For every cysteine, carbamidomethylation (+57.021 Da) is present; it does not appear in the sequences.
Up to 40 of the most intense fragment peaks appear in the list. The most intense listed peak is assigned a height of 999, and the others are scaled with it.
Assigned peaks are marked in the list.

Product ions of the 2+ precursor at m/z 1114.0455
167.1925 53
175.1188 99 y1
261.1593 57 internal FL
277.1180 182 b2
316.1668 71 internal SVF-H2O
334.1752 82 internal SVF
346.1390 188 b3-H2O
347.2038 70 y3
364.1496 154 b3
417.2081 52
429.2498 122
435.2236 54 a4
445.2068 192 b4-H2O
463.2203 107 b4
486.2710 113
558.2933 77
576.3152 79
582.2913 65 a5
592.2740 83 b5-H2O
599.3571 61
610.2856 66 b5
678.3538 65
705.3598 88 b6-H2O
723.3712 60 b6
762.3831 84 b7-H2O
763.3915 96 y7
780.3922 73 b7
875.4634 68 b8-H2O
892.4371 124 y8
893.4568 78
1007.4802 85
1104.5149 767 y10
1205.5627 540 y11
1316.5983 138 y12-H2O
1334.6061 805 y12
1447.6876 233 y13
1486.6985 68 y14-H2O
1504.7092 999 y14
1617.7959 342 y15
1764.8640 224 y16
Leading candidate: FESVFLGIETPDESSLETAR
Est. probability: 99%
Next best: none
PTMs: none | Chemical formula: C98H151N23O36 | Matched intensity: 89% | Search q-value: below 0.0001 | Precursor neutral mass: 2226.076 Da | Residues the ladder does not order: F1-E2, P11-D12, S14-E17, T18-A19

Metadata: Experimental condition: organism: Synechococcus; treatment: cyanophage infection. Digestion: trypsin. Precursors were fragmented using HCD; instrument: Q Exactive.